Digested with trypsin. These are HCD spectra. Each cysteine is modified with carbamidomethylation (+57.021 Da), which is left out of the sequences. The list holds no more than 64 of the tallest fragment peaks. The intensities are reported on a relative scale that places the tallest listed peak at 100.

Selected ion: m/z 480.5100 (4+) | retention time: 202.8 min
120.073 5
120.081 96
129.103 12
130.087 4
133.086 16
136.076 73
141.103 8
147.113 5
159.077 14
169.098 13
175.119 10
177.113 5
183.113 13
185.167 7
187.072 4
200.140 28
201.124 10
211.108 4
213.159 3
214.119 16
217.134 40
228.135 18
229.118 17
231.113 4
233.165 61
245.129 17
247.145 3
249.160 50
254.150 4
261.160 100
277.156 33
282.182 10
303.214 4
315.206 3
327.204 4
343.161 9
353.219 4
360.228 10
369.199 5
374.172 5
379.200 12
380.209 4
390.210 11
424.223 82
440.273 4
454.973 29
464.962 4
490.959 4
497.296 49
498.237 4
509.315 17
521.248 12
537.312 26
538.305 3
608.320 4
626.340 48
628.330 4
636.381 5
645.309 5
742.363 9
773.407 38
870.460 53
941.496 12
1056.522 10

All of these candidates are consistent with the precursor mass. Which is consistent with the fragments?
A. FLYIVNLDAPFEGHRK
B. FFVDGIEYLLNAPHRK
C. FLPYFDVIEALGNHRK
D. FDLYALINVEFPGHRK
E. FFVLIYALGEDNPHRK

Pick A, FLYIVNLDAPFEGHRK. A count of matched b and y ions gives 13 for A, 3 for B, 5 for C, 5 for D and 3 for E.

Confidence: 99%
Annotated peaks:
* 147.113 = y1 +K
* 303.214 = y2 +R
* 440.273 = y3 +H
* 497.296 = y4 +G
* 626.340 = y5 +E
* 773.407 = y6 +F
* 870.460 = y7 +P
* 941.496 = y8 +A
* 1056.522 = y9 +D
* 261.160 = b2 +FL
* 424.223 = b3 +Y
* 537.312 = b4 +I
* 636.381 = b5 +V
* 129.103 = y1-H2O
* 130.087 = y1-NH3
* 233.165 = a2
* 509.315 = a4
* 141.103 = AP-CO internal
* 159.077 = DA-CO internal
* 169.098 = AP internal
* 185.167 = IV-CO internal
* 187.072 = DA internal
* 200.140 = NL-CO internal
* 201.124 = LD-CO internal
* 213.159 = IV internal
* 214.119 = VN internal
* 217.134 = PF-CO internal
* 228.135 = NL internal
* 229.118 = LD internal
* 245.129 = PF internal
* 249.160 = LY-CO internal
* 277.156 = LY internal
* 327.204 = IVN internal
* 343.161 = NLD internal
* 374.172 = PFE internal
* 120.081 = imm(F)
* 136.076 = imm(Y)